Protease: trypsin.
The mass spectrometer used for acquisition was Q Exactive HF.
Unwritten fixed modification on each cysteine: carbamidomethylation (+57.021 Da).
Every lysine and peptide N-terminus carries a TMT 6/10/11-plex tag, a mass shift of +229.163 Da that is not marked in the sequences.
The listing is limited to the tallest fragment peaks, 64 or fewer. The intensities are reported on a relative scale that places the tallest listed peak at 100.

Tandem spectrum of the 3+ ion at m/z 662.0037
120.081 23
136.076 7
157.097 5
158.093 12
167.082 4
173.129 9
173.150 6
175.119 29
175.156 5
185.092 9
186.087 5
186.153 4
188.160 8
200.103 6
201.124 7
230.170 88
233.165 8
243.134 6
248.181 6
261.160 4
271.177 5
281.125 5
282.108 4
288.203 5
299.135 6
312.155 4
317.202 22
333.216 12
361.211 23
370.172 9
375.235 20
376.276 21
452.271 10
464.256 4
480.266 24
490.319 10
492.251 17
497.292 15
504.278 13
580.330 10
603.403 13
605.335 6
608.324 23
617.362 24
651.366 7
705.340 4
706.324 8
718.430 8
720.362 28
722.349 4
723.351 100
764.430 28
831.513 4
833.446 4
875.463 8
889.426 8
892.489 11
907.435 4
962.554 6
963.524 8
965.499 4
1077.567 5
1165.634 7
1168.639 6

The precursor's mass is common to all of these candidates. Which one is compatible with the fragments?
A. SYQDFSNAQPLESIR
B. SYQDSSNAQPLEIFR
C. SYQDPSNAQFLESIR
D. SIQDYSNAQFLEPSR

(C)
Matches among the b and y ions: 9 for A, 5 for B, 14 for C and 2 for D.

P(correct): 0.99
Peak annotations:
120.081 imm. F
136.076 imm. Y
157.097 internal PS-28
158.093 y1-17
167.082 internal PS-18
173.129 internal SI-28
175.119 y1
185.092 internal PS
186.087 internal NA
200.103 internal AQ
201.124 internal SI
230.170 whole tag
233.165 internal FL-28
243.134 internal LE
261.160 internal FL
271.177 y2-17
281.125 internal PSN-18
288.203 y2
299.135 internal PSN
317.202 b1
370.172 internal PSNA
375.235 y3
452.271 a2
480.266 b2
504.278 y4
580.330 a3
608.324 b3
617.362 y5
705.340 b4-18
706.324 b4-17
723.351 b4
764.430 y6
875.463 y7-17
889.426 b6-18
892.489 y7
907.435 b6
963.524 y8
1077.567 y9
Probable second peptide in the scan: MMLDLNK/2 at m/z 661.88, with y1 376.276, y2 490.319, b2 492.251, y3 603.403, b3 605.335, y4 718.430, b4 720.362, y5 831.513, b5 833.446, y6 962.554